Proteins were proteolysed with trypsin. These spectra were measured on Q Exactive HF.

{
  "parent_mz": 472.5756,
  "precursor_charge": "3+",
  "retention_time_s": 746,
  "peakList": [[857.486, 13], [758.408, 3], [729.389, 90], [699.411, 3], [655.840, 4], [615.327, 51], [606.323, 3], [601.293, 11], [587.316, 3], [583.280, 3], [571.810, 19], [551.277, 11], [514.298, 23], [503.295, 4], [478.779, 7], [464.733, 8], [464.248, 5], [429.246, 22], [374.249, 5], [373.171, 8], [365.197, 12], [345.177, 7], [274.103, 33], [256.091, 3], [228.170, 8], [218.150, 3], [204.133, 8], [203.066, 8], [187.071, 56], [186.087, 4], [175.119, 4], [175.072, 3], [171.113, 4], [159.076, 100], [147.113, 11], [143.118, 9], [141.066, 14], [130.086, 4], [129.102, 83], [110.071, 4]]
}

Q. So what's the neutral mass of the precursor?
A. 1414.705 Da, which is the difference m/z − 1.00728 multiplied by 3.

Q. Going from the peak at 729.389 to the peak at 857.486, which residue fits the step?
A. The match is lysine (K): gap 128.097, residue mass 128.095.

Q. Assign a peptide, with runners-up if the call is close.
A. {"DASDAVKPEEARK": 0.99}

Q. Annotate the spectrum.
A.
  129.10 y1-H2O
  130.09 y1-NH3
  143.12 internal AV-CO
  147.11 y1
  159.08 a2
  171.11 internal AV
  175.07 internal SD-CO
  187.07 b2
  203.07 internal SD
  228.17 internal VK
  256.09 b3-H2O
  274.10 b3
  365.20 y6++
  373.17 internal SDAV
  374.25 y3
  429.25 y7++
  478.78 y8++
  503.30 y4
  514.30 y9++
  571.81 y10++
  583.28 internal PEEAR
  606.32 y11-H2O++
  615.33 y11++
  729.39 y6
  857.49 y7

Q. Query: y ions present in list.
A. y1, y3, y4, y6, y7, y8, y9, y10 and y11.